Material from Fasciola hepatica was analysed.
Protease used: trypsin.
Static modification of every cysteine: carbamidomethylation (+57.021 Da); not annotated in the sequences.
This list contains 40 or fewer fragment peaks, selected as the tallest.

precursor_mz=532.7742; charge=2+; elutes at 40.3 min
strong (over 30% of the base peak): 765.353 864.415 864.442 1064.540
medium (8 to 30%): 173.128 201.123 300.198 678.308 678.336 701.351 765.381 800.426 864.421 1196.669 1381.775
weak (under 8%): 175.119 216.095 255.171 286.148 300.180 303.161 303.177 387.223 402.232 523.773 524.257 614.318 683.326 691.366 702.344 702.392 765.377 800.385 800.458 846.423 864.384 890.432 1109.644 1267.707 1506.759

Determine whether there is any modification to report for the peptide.
Yes, the peptide bears oxidation on M5.

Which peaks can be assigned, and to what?
y1 +R 175.119, y2 +Q 303.177, y6 765.353, y7 +V 864.421, b2 +SL 201.123, b4 +VS 387.223, b8 890.432, y2-NH3 286.148, y7-CH4SO 800.426, y7-H2O 846.423, a2 173.128, precursor-H2O²⁺ 523.773, precursor-NH3²⁺ 524.257, precursor 1064.540

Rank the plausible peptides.
SLVSM[Oxidation]EVQR
Reliability: secure, 99%